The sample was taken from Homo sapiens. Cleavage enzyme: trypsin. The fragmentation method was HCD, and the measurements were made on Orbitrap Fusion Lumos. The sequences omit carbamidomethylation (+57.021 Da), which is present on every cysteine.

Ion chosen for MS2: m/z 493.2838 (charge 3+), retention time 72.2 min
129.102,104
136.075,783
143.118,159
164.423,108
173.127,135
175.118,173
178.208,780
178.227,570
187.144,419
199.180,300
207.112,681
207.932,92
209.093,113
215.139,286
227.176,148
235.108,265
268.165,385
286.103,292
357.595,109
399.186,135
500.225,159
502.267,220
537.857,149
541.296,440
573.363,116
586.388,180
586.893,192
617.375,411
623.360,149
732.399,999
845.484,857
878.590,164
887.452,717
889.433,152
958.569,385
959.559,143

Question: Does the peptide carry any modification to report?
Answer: Yes, it is modified: a diglycine remnant of ubiquitin on K11.

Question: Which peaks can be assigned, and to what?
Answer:
m/z 175.118: y1
m/z 617.375: y4
m/z 732.399: y5
m/z 845.484: y6
m/z 958.569: y7
m/z 235.108: b2
m/z 502.267: b5-H2O
m/z 207.112: a2
m/z 187.144: int(TL-CO)
m/z 199.180: int(LI-CO)
m/z 215.139: int(TL)
m/z 227.176: int(LI)
m/z 136.075: Imm-Y

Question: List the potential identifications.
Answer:
  AYATLILDSIK[+114.0429]R - near certain, 99%

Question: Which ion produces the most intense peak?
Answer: The ion y5 gives the peak at m/z 732.399; it corresponds to the last 5 residues (DSIKR), charge 1+.